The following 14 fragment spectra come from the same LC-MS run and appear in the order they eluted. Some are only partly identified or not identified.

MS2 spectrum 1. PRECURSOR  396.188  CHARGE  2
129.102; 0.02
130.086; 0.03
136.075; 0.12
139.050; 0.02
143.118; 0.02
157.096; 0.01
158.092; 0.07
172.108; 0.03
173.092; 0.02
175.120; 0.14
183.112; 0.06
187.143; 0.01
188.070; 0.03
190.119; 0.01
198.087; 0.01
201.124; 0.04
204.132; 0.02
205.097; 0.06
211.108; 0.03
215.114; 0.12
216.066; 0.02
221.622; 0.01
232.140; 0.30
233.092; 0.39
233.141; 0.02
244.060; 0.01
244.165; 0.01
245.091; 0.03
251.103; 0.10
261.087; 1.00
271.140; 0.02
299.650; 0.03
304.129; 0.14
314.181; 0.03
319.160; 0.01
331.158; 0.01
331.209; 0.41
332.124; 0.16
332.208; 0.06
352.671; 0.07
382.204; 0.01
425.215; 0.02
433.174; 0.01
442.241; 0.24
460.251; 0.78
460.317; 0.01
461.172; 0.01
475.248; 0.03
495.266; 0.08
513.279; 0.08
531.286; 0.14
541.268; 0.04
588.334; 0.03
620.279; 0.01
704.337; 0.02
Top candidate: N[-17.0265]YAEVGR
Probability correct: 0.75
Interpreted peaks: 175.120: y1 | 232.140: y2 | 331.209: y3 | 460.251: y4 | 531.286: y5 | 261.087: b2 | 332.124: b3 | 158.092: y1-NH3 | 215.114: y2-NH3 | 314.181: y3-NH3 | 442.241: y4-H2O | 221.622: y4-H2O²⁺ | 513.279: y5-H2O | 244.060: b2-NH3 | 233.092: a2 | 304.129: a3 | 129.102: int. VG-CO | 157.096: int. VG | 136.075: imm(Y)

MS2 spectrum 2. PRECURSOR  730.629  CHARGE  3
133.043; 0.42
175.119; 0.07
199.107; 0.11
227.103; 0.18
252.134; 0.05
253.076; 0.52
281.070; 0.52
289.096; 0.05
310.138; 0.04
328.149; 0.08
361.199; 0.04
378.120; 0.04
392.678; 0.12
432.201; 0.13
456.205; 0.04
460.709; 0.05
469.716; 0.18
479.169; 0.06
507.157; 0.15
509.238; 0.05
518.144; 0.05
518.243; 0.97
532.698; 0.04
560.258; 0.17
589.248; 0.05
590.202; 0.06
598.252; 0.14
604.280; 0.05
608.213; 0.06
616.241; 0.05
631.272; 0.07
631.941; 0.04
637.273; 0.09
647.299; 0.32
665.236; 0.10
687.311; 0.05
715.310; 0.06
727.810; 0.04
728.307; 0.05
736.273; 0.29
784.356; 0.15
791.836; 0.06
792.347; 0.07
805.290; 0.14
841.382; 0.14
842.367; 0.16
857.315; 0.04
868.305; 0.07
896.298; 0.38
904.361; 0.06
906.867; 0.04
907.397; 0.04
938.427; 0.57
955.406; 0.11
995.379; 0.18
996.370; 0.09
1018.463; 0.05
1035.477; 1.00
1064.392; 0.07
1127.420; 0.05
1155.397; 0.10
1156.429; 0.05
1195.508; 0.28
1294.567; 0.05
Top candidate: C[+39.9949]HPETGAC[+57.0215]VC[+57.0215]PPGHSGAPC[+57.0215]R
Probability correct: 0.75
Interpreted peaks: 175.119: y1 | 432.201: y3 | 560.258: y5 | 647.299: y6 | 784.356: y7 | 392.678: y7²⁺ | 841.382: y8 | 938.427: y9 | 469.716: y9²⁺ | 1035.477: y10 | 518.243: y10²⁺ | 1195.508: y11 | 598.252: y11²⁺ | 1294.567: y12 | 727.810: y13²⁺ | 791.836: y15²⁺ | 842.367: y16²⁺ | 906.867: y17²⁺ | 955.406: y18²⁺ | 637.273: y18³⁺ | 281.070: b2 | 378.120: b3 | 507.157: b4 | 608.213: b5 | 665.236: b6 | 736.273: b7 | 896.298: b8 | 995.379: b9 | 1155.397: b10 | 460.709: y9-H2O²⁺ | 1018.463: y10-NH3 | 509.238: y10-H2O²⁺ | 589.248: y11-H2O²⁺ | 590.202: b5-H2O | 253.076: a2 | 479.169: a4 | 868.305: a8 | 199.107: int. PE-CO | 227.103: int. PE | 252.134: int. PPG | 289.096: int. GAC[+57.0215] | 310.138: int. PET-H2O | 328.149: int. PET | 456.205: int. PETGA | 616.241: int. PETGAC[+57.0215] | 133.043: imm(C(cam)) | 728.307: y13²⁺ iso1

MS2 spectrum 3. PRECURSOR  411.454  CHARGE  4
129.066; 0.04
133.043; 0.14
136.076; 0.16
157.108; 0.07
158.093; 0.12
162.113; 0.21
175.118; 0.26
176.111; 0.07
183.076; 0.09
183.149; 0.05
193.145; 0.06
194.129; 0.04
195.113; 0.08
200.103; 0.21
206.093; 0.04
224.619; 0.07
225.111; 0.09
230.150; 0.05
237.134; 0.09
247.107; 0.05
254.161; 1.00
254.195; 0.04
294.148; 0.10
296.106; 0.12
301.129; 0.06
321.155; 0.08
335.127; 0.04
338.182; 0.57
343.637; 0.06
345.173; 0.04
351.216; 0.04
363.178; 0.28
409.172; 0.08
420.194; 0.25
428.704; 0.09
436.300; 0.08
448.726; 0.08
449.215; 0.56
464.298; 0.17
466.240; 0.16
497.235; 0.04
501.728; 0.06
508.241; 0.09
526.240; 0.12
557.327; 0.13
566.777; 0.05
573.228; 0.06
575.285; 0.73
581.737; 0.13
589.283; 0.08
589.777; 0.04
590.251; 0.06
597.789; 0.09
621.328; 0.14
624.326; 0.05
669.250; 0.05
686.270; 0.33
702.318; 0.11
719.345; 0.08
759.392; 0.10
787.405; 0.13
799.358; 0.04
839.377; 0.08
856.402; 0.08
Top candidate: RPPLC[+57.0215]YHN[-17.0265]GVQYR
Probability correct: 0.70
Interpreted peaks: 175.118: y1 | 338.182: y2 | 466.240: y3 | 719.345: y6 | 856.402: y7 | 428.704: y7²⁺ | 590.251: y9²⁺ | 254.161: b2 | 351.216: b3 | 176.111: b3²⁺ | 464.298: b4 | 624.326: b5 | 589.283: b10²⁺ | 157.108: y1-H2O | 158.093: y1-NH3 | 321.155: y2-NH3 | 449.215: y3-NH3 | 225.111: y3-NH3²⁺ | 702.318: y6-NH3 | 839.377: y7-NH3 | 420.194: y7-NH3²⁺ | 501.728: y8-NH3²⁺ | 581.737: y9-NH3²⁺ | 237.134: b2-NH3 | 436.300: a4 | 195.113: int. PP | 301.129: int. YH | 133.043: imm(C(cam)) | 136.076: imm(Y)

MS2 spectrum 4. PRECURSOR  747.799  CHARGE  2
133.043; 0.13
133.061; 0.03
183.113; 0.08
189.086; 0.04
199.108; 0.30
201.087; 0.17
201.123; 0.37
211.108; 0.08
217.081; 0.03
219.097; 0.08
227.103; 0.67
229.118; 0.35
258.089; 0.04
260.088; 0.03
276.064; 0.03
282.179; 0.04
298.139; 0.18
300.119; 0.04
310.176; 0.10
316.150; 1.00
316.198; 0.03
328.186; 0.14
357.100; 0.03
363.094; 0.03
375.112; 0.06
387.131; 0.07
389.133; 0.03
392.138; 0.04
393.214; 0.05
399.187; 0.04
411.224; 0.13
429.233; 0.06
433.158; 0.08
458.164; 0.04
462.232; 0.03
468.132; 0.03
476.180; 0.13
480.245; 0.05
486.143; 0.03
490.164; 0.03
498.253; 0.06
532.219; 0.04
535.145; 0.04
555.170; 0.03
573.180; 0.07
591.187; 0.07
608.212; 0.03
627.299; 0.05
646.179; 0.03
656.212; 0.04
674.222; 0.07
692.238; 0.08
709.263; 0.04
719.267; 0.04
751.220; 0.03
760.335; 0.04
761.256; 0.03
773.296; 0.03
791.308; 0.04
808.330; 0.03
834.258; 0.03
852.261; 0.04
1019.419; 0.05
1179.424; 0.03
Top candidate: EVVTSEDGSDC[+57.0215]PEA
Probability correct: 0.99
Modifications: carbamidomethylation on C11; Explained intensity: 75%; From protein: Fibrinogen alpha chain (FGA, P02671); Order not fixed by the main ion series: E1-V2, S5-D7, G8-D10, E13-A14
Interpreted peaks: 219.097: y2 | 316.150: y3 | 476.180: y4 | 229.118: b2 | 328.186: b3 | 429.233: b4 | 760.335: b7 | 1019.419: b10 | 201.087: y2-H2O | 298.139: y3-H2O | 211.108: b2-H2O | 310.176: b3-H2O | 411.224: b4-H2O | 498.253: b5-H2O | 627.299: b6-H2O | 201.123: a2 | 189.086: int. TS | 199.108: int. PE-CO | 217.081: int. SE | 227.103: int. PE | 258.089: int. C[+57.0215]P | 260.088: int. DGS | 276.064: int. DC[+57.0215] | 363.094: int. SDC[+57.0215] | 375.112: int. DGSD | 387.131: int. C[+57.0215]PE | 433.158: int. TSED | 133.043: imm(C(cam))

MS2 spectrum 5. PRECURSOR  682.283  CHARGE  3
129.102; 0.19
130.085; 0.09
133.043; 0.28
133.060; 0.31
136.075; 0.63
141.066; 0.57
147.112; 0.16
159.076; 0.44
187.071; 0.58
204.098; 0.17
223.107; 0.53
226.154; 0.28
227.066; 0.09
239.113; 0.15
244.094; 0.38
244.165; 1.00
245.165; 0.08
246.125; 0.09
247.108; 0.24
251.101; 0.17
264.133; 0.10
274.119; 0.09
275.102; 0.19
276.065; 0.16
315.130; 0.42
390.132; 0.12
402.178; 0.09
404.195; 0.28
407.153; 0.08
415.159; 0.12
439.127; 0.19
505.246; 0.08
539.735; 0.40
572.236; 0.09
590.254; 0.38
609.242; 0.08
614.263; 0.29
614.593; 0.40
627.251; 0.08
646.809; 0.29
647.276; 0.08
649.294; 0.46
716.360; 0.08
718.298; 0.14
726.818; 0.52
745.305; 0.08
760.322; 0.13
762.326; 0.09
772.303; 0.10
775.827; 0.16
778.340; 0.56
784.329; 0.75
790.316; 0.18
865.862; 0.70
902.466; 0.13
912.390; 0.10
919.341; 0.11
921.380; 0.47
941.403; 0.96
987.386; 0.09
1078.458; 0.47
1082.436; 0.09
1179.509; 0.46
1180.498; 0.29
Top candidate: ADQYDC[+57.0215]ITHYEGSTC[+57.0215]PK
Probability correct: 0.99
Modifications: carbamidomethylation on C6 and carbamidomethylation on C15; Explained intensity: 70%; From protein: Haptoglobin-related protein (HPR, P00739); Order not fixed by the main ion series: A1-D2, G12-S13
Interpreted peaks: 147.112: y1 | 244.165: y2 | 404.195: y3 | 505.246: y4 | 649.294: y6 | 778.340: y7 | 941.403: y8 | 1078.458: y9 | 539.735: y9²⁺ | 1179.509: y10 | 590.254: y10²⁺ | 646.809: y11²⁺ | 726.818: y12²⁺ | 784.329: y13²⁺ | 865.862: y14²⁺ | 187.071: b2 | 315.130: b3 | 129.102: y1-H2O | 130.085: y1-NH3 | 226.154: y2-H2O | 760.322: y7-H2O | 718.298: y12-NH3²⁺ | 775.827: y13-NH3²⁺ | 921.380: y15-NH3²⁺ | 159.076: a2 | 239.113: int. TH | 244.094: int. DQ | 276.065: int. DC[+57.0215] | 402.178: int. THY | 407.153: int. DQY | 439.127: int. YDC[+57.0215] | 133.043: imm(C(cam)) | 136.075: imm(Y)

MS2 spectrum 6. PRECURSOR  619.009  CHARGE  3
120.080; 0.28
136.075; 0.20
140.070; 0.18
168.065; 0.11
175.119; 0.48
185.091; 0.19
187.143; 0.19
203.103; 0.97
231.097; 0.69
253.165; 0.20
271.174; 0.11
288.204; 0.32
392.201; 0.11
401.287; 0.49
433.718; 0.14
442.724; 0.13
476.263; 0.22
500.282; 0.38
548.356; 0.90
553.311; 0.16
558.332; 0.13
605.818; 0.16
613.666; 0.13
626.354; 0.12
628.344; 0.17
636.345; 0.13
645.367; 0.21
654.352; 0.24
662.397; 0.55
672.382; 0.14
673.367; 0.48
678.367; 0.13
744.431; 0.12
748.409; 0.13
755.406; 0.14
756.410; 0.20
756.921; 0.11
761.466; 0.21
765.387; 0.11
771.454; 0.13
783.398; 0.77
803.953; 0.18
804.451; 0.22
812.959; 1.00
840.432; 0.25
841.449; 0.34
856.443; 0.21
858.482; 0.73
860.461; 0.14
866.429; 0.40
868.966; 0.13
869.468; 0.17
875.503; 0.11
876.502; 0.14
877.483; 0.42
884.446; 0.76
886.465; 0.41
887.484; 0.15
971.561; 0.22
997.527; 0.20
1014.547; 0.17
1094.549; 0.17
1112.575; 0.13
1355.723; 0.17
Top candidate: TELRPGETLN[-17.0265]VNFLLR
Probability correct: 0.75
Interpreted peaks: 175.119: y1 | 288.204: y2 | 401.287: y3 | 548.356: y4 | 662.397: y5 | 761.466: y6 | 858.482: y7 | 971.561: y8 | 1355.723: y12 | 678.367: y12²⁺ | 756.410: y13²⁺ | 812.959: y14²⁺ | 877.483: y15²⁺ | 231.097: b2 | 500.282: b4 | 654.352: b6 | 783.398: b7 | 392.201: b7²⁺ | 884.446: b8 | 442.724: b8²⁺ | 997.527: b9 | 1094.549: b10 | 271.174: y2-NH3 | 645.367: y5-NH3 | 744.431: y6-NH3 | 841.449: y7-NH3 | 803.953: y14-H2O²⁺ | 804.451: y14-NH3²⁺ | 868.966: y15-NH3²⁺ | 636.345: b6-H2O | 765.387: b7-H2O | 866.429: b8-H2O | 433.718: b8-H2O²⁺ | 203.103: a2 | 755.406: a7 | 120.080: imm(F) | 869.468: y15-NH3²⁺ iso1

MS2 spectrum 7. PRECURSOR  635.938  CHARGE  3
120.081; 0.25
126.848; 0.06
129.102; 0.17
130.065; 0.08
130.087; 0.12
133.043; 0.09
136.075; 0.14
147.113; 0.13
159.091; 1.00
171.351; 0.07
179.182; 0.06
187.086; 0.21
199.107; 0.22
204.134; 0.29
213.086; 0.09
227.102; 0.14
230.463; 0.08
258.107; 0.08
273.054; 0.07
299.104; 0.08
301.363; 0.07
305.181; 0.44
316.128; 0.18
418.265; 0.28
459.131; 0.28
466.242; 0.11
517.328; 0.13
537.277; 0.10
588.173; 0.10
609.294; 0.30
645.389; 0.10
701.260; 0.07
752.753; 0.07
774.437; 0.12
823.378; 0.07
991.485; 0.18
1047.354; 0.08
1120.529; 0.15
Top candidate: C[+39.9949]EWETPEGC[+57.0215]EQVLTGK
Probability correct: 0.75
Interpreted peaks: 147.113: y1 | 204.134: y2 | 305.181: y3 | 418.265: y4 | 517.328: y5 | 645.389: y6 | 774.437: y7 | 991.485: y9 | 1120.529: y10 | 609.294: y11²⁺ | 273.054: b2 | 459.131: b3 | 588.173: b4 | 129.102: y1-H2O | 130.087: y1-NH3 | 199.107: int. TP | 227.102: int. PE | 258.107: int. EQ | 316.128: int. EW | 133.043: imm(C(cam)) | 159.091: imm(W)

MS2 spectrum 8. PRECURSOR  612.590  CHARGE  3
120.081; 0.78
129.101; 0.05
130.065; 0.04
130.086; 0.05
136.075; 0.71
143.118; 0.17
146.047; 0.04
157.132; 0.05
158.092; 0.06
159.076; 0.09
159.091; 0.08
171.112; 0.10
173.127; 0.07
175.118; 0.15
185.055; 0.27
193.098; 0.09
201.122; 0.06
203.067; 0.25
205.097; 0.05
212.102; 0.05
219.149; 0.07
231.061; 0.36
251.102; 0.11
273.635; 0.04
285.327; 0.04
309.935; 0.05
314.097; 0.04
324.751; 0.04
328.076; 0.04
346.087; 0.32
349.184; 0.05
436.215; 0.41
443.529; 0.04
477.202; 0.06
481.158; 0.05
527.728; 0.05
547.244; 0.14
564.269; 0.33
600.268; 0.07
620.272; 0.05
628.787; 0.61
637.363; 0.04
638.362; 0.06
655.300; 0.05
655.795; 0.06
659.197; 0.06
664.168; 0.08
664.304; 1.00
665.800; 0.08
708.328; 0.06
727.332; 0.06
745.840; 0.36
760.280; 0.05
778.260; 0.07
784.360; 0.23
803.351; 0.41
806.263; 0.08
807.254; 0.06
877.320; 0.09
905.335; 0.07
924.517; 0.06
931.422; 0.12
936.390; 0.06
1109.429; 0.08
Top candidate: none found

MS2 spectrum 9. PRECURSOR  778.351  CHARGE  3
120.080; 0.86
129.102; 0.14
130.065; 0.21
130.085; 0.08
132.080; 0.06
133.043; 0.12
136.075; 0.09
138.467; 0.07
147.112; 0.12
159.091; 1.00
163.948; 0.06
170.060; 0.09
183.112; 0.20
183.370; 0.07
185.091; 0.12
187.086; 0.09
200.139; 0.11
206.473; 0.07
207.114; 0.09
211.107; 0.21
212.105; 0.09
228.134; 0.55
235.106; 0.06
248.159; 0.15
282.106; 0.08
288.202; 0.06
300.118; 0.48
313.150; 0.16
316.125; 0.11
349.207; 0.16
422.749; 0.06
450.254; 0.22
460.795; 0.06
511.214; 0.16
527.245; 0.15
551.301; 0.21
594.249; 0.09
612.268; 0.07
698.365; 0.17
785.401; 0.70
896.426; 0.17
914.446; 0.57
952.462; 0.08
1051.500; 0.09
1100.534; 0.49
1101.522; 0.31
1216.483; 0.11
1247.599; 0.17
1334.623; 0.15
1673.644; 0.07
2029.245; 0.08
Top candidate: LNPSDPNTC[+57.0215]SFWESFTTTTK
Probability correct: 0.99
Modifications: carbamidomethylation on C9; Explained intensity: 74%; From protein: Platelet endothelial aggregation receptor 1 (PEAR1, Q5VY43); Order not fixed by the main ion series: L1-N2, P3-D5, P6-C9, F11-W12
Interpreted peaks: 147.112: y1 | 248.159: y2 | 349.207: y3 | 450.254: y4 | 551.301: y5 | 698.365: y6 | 785.401: y7 | 914.446: y8 | 1247.599: y10 | 1334.623: y11 | 228.134: b2 | 527.245: b5 | 129.102: y1-H2O | 130.085: y1-NH3 | 896.426: y8-H2O | 211.107: b2-NH3 | 1216.483: b11-NH3 | 200.139: a2 | 185.091: int. PS | 207.114: int. SF-CO | 235.106: int. SF | 282.106: int. PSD-H2O | 300.118: int. PSD | 313.150: int. PNT | 316.125: int. WE | 511.214: int. PSDPN | 120.080: imm(F) | 133.043: imm(C(cam)) | 159.091: imm(W)

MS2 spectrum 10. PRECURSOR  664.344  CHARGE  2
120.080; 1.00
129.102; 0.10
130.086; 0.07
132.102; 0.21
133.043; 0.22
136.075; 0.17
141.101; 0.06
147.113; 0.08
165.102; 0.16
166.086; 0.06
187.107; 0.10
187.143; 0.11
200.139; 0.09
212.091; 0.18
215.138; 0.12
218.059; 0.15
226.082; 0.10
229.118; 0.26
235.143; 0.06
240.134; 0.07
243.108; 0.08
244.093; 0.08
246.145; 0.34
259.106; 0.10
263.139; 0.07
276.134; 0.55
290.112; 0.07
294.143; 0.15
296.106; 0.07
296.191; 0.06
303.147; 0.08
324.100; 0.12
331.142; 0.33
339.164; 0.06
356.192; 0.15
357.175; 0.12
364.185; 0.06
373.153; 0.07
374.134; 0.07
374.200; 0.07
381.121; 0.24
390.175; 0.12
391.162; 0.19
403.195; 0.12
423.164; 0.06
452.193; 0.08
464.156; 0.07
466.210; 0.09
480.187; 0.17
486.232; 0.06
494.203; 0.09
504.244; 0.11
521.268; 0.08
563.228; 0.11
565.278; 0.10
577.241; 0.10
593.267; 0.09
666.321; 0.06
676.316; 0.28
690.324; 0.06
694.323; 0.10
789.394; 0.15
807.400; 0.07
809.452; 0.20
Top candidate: IGC[+57.0215]YVTIFQNI
Probability correct: 0.90
Modifications: carbamidomethylation on C3; Explained intensity: 69%; From protein: Bridging integrator 2 (BIN2, Q9UBW5); Order not fixed by the main ion series: I1-C3
Interpreted peaks: 132.102: y1 | 246.145: y2 | 374.200: y3 | 521.268: y4 | 331.142: b3 | 494.203: b4 | 593.267: b5 | 694.323: b6 | 807.400: b7 | 229.118: y2-NH3 | 356.192: y3-H2O | 357.175: y3-NH3 | 504.244: y4-NH3 | 676.316: b6-H2O | 789.394: b7-H2O | 303.147: a3 | 466.210: a4 | 565.278: a5 | 666.321: a6 | 187.143: int. TI-CO | 215.138: int. TI | 218.059: int. GC[+57.0215] | 235.143: int. YV-CO | 243.108: int. QN | 263.139: int. YV | 276.134: int. FQ | 296.106: int. C[+57.0215]Y-CO | 324.100: int. C[+57.0215]Y | 364.185: int. YVT | 381.121: int. GC[+57.0215]Y | 390.175: int. FQN | 423.164: int. C[+57.0215]YV | 480.187: int. GC[+57.0215]YV | 120.080: imm(F) | 133.043: imm(C(cam)) | 136.075: imm(Y)

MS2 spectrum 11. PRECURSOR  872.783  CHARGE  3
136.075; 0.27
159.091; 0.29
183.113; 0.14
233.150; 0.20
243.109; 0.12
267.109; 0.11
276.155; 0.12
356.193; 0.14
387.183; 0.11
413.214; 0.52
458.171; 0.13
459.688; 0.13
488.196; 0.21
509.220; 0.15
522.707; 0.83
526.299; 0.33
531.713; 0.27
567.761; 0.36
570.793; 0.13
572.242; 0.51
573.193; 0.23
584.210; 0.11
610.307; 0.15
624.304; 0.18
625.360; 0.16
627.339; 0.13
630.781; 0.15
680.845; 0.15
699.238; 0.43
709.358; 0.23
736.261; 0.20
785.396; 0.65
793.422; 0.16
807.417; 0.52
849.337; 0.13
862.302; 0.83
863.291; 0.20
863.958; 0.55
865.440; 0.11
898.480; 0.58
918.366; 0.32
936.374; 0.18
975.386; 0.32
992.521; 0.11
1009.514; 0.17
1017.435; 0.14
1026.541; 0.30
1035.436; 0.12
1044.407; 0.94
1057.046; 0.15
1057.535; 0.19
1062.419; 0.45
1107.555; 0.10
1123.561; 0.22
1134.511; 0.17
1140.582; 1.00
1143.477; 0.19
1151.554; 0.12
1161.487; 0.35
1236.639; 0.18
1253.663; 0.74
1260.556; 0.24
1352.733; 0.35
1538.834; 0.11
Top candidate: ERGPEEEHLGILGPVIWAEVGDTI
Probability correct: 0.90
Modifications: none; Explained intensity: 17%; From protein: Ceruloplasmin (CP, P00450); Order not fixed by the main ion series: E1-G10, P14-V15, W17-A18, V20-D22, T23-I24
Interpreted peaks: 233.150: y2 | 1134.511: b10 | 567.761: b10²⁺ | 624.304: b11²⁺ | 680.845: b12²⁺ | 709.358: b13²⁺ | 807.417: b15²⁺ | 863.958: b16²⁺ | 992.521: b18²⁺ | 1057.046: b19²⁺ | 387.183: y4-H2O | 159.091: imm(W)

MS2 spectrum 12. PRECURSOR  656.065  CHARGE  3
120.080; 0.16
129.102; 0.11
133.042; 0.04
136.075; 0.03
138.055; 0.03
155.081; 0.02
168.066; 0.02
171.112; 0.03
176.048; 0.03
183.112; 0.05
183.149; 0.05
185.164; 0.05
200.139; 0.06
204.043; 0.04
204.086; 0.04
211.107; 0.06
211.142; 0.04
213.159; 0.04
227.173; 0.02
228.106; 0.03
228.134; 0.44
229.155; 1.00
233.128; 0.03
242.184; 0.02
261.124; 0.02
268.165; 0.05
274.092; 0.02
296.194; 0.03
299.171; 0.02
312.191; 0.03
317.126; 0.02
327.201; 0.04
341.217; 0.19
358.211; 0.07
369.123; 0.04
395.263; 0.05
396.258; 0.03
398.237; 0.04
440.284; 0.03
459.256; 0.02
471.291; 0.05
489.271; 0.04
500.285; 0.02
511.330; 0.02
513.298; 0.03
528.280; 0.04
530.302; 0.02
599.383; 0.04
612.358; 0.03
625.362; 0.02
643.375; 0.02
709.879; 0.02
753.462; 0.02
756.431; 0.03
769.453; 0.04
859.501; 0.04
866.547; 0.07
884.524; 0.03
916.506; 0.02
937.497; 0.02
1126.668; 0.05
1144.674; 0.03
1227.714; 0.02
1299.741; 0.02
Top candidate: LNLVATPLFLKPGIPYPI
Probability correct: 0.99
Modifications: none; Explained intensity: 68%; From protein: Complement C5 (C5, P01031); Order not fixed by the main ion series: L1-N2, T6-L8, F9-L10, P12-I14, P15-Y16, P17-I18
Interpreted peaks: 229.155: y2 | 489.271: y4 | 756.431: y7 | 884.524: y8 | 1144.674: y10 | 228.134: b2 | 341.217: b3 | 440.284: b4 | 511.330: b5 | 211.142: y2-H2O | 211.107: b2-NH3 | 200.139: a2 | 155.081: int. PG | 171.112: int. VA | 185.164: int. LV-CO | 213.159: int. LV | 233.128: int. PY-CO | 261.124: int. PY | 268.165: int. PGI | 312.191: int. TPL | 327.201: int. NLV | 358.211: int. PLF | 396.258: int. LKPG | 398.237: int. NLVA | 528.280: int. PGIPY | 120.080: imm(F) | 136.075: imm(Y)

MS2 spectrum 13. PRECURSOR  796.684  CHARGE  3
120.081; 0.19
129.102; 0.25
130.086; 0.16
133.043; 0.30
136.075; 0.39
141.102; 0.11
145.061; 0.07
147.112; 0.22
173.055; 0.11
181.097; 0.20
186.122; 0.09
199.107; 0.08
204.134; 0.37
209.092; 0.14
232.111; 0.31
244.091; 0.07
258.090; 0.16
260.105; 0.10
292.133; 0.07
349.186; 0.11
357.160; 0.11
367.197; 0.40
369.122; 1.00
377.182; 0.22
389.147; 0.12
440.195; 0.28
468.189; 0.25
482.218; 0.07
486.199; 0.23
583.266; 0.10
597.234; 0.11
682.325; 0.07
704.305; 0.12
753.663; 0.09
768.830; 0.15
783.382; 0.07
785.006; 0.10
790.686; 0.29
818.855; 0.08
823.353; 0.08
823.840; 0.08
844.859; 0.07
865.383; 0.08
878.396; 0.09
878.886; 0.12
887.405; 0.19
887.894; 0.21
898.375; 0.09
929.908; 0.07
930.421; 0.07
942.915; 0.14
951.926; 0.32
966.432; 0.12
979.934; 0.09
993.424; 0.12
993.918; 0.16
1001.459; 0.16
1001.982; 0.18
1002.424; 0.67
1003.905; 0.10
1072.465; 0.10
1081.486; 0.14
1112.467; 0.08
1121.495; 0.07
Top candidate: EPC[+57.0215]VESLVSQYFQTVTDYGK + a calcium ion in place of two protons (+37.947 Da) (site open)
Probability correct: 0.40
Interpreted peaks: 147.112: y1 | 204.134: y2 | 367.197: y3 | 482.218: y4 | 583.266: y5 | 783.382: y7 | 951.926: y16²⁺ | 1001.459: y17²⁺ | 1081.486: y18²⁺ | 753.663: y19³⁺ | 486.199: b4 | 129.102: y1-H2O | 130.086: y1-NH3 | 186.122: y2-H2O | 349.186: y3-H2O | 942.915: y16-H2O²⁺ | 1072.465: y18-H2O²⁺ | 1121.495: y19-NH3²⁺ | 209.092: b2-H2O | 369.122: b3-H2O | 468.189: b4-H2O | 199.107: a2 | 790.686: prec-H2O³⁺ | 232.111: int. C[+57.0215]V-CO | 258.090: int. PC[+57.0215] | 260.105: int. C[+57.0215]V | 357.160: int. PC[+57.0215]V | 377.182: int. FQT | 120.081: imm(F) | 133.043: imm(C(cam)) | 136.075: imm(Y)

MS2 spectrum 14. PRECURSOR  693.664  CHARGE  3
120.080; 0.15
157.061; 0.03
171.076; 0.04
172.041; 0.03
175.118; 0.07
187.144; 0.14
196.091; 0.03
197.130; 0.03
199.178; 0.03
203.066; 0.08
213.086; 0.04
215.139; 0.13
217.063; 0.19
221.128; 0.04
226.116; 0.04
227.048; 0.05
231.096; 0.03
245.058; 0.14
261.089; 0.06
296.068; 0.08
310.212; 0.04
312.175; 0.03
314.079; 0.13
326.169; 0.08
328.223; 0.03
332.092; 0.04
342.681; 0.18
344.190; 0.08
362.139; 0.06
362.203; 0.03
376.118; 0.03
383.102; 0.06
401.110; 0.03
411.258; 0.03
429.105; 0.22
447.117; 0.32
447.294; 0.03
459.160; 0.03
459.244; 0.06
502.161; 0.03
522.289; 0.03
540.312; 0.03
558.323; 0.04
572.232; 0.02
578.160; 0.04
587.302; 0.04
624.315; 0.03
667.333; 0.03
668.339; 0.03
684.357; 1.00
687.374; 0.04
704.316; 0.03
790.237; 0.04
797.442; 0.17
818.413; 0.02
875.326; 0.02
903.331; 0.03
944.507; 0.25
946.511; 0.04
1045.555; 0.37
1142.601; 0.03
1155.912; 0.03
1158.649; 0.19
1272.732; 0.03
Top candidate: C[+39.9949]TSDMETILTFIPQFHR
Probability correct: 0.75
Interpreted peaks: 175.118: y1 | 312.175: y2 | 459.244: y3 | 587.302: y4 | 684.357: y5 | 342.681: y5²⁺ | 797.442: y6 | 944.507: y7 | 1045.555: y8 | 1158.649: y9 | 245.058: b2 | 332.092: b3 | 447.117: b4 | 578.160: b5 | 667.333: y5-NH3 | 227.048: b2-H2O | 314.079: b3-H2O | 429.105: b4-H2O | 790.237: b7-H2O | 903.331: b8-H2O | 217.063: a2 | 187.144: int. TI-CO | 203.066: int. SD | 213.086: int. ET-H2O | 215.139: int. TI | 226.116: int. PQ | 231.096: int. ET | 261.089: int. ME | 310.212: int. TIL-H2O | 328.223: int. TIL | 362.139: int. MET | 362.203: int. LTF | 376.118: int. DME | 120.080: imm(F)

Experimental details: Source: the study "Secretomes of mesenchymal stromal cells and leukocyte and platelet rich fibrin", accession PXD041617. Organism(s): Homo sapiens. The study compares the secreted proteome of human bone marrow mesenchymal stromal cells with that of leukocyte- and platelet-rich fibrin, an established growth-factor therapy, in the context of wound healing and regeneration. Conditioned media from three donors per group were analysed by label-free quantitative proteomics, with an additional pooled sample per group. Sample details: material: L-PRF conditioned medium; extract: conditioned medium, 3 kDa ultrafiltration. The proteins had been digested by trypsin. How were the spectra acquired? On LTQ Orbitrap Elite, using HCD.